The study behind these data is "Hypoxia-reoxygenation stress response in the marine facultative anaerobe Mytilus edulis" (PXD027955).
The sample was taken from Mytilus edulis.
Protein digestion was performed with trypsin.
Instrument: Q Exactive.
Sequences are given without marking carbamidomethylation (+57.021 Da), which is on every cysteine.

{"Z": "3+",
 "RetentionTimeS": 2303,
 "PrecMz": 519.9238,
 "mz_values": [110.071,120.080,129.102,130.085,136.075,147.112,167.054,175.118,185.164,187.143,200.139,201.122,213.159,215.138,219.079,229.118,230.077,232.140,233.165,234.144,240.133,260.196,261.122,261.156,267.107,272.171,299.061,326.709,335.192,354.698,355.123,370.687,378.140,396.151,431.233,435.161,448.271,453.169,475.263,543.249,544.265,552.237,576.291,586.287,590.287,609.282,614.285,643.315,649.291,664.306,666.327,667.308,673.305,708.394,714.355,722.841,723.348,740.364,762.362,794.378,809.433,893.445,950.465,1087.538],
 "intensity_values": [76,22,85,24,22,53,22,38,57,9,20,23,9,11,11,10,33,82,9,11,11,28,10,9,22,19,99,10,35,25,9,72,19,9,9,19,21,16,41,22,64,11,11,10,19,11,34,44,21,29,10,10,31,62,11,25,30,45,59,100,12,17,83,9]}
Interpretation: IVEEHGVGFDKDGR
Match probability: 90%
Mods: none
Calculated mass: 1556.7583 Da
Intensity explained: 41%
Bond coverage: 10 of 13
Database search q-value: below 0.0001
Precursor neutral mass: 1556.750 Da
Fragment matches:
ion	m/z
immonium H	110.071
immonium F	120.080
y1	175.118
a2	185.164
b2	213.159
y2	232.140
internal EEH-H2O	378.140
internal EEH	396.151
internal EEHG	453.169
y4	475.263
y10^2	544.265
y5	590.287
y12-H2O^2	664.306
y12^2	673.305
y13^2	722.841
y13^2 M+1	723.348
y7	794.378
y8	893.445
y9	950.465